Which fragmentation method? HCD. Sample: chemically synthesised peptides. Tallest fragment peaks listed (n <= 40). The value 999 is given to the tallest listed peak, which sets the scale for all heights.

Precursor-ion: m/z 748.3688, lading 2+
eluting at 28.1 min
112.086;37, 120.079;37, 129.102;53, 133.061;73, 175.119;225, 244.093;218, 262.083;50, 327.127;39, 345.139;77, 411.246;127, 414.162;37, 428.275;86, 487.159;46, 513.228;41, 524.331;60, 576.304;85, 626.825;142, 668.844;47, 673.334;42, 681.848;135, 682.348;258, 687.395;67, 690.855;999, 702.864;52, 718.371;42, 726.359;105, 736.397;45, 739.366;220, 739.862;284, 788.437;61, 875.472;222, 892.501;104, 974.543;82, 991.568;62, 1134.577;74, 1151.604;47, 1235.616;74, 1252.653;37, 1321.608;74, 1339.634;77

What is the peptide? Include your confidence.
DQTC(cam)VSTYLPRR
Match probability: 99%
Also possible: none

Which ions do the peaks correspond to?
Imm-R-NH3 112.086
y1 175.119
b2 244.093
int. TC(cam) 262.083
b3-H2O 327.127
b3 345.139
y3-NH3 411.246
y3 428.275
b4-H2O 487.159
y4-NH3 524.331
y9++ 576.304
y10++ 626.825
y11-H2O++ 681.848
y11-NH3++ 682.348
y5-NH3 687.395
y11++ 690.855
prec-H2O++ 739.366
prec-NH3++ 739.862
y6-NH3 788.437
y7-NH3 875.472
y7 892.501
y8-NH3 974.543
y8 991.568
y9-NH3 1134.577
y9 1151.604
y10-NH3 1235.616
y10 1252.653
b11 1321.608